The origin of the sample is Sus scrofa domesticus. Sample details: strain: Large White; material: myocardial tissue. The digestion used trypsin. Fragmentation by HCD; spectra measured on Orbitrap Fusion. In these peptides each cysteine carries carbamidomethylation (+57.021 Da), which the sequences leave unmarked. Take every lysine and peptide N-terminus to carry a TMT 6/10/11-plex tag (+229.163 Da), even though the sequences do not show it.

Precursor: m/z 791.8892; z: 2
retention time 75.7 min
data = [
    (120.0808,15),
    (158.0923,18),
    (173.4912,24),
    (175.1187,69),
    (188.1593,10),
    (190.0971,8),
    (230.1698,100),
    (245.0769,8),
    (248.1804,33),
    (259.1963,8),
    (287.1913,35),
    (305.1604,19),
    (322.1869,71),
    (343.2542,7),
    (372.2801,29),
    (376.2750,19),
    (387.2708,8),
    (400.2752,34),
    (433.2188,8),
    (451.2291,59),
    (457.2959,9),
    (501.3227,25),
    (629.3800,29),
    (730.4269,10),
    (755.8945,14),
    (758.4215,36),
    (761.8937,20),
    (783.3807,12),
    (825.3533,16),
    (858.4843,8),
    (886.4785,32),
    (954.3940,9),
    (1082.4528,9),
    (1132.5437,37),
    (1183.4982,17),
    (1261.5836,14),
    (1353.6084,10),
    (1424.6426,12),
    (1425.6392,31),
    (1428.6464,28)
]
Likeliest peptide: GITQEQMN(+0.98)EFR (confident, 99%)
Mods: deamidation on N8
Formula: C64[13C]4H108N17[15N]O23S
Monoisotopic mass: 1581.7660 Da
Precursor error: -1.4 ppm
Share of listed intensity explained: 76%
Backbone bonds with an ion: 9 of 10
Protein: Actinin alpha 2 (ACTN2, A0A8D1QD64)
Species: Sus scrofa
Measured neutral mass: 1581.764 Da
Peak assignments:
120.0808 immonium F
158.0923 y1-NH3
175.1187 y1
230.1698 cleaved tag
245.0769 internal N(+0.98)E
259.1963 a1
287.1913 b1
305.1604 y2-NH3
322.1869 y2
372.2801 a2
400.2752 b2
433.2188 y3-H2O
451.2291 y3
501.3227 b3
629.3800 b4
730.4269 a5
758.4215 b5
783.3807 parent-NH3(2+)
825.3533 y6
858.4843 a6
886.4785 b6
954.3940 y7
1082.4528 y8
1132.5437 b8
1183.4982 y9
1261.5836 b9